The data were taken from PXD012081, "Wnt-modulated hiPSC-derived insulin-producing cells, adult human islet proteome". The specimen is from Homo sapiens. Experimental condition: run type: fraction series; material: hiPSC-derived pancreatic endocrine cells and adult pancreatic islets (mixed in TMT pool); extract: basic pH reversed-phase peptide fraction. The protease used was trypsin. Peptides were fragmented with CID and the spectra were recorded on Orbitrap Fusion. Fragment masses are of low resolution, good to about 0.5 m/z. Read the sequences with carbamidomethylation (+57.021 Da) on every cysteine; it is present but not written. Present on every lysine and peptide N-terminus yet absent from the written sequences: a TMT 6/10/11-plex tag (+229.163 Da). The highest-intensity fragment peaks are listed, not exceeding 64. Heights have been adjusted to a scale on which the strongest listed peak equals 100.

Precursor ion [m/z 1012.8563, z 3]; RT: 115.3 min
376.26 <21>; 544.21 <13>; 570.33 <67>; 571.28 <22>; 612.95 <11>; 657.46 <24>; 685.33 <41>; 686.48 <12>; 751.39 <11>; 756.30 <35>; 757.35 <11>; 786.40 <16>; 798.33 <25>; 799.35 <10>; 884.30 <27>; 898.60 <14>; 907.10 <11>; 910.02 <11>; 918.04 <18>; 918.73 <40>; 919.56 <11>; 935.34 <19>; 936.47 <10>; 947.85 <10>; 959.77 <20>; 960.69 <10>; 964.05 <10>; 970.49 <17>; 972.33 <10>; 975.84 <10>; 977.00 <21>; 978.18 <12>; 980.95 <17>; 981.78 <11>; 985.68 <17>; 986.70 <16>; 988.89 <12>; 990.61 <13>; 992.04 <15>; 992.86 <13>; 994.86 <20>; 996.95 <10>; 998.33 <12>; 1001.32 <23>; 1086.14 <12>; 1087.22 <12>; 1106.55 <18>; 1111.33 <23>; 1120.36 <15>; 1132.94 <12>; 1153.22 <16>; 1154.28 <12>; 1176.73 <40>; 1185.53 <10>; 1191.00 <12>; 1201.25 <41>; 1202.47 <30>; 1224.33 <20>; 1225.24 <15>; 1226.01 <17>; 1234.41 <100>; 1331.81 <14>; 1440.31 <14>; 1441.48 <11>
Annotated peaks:
y1 376.26
y3 570.33
y4 685.33
y5 798.33
y6 935.34
y9 1224.33
y15^2 918.73
y16^2 975.84
y20^2 1191.00
b3 544.21
b5 756.30
b6 884.30
b9 1201.25
b13^2 786.40
b15^2 907.10
b19^2 1120.36
b20^2 1176.73
b21^2 1234.41
b7-NH3 998.33
y9^2 or y15^3 612.95
y3 iso1 571.28
y4 iso1 686.48
b5 iso1 757.35
y5 iso1 799.35
y6 iso1 936.47
y9 iso1 1225.24
Leading candidate: ENALVQMADGNQAQLAMSHLN[Deamidated]GHK
Reliability: 98%
Modified residues: deamidation on N21
Molecular formula: C122[13C]8H212N36[15N]2O41S2
Error: +4.9 ppm
From protein: Polypyrimidine tract-binding protein 1 (PTBP1, P26599)
Organism: Homo sapiens
Measured neutral mass: 3035.547 Da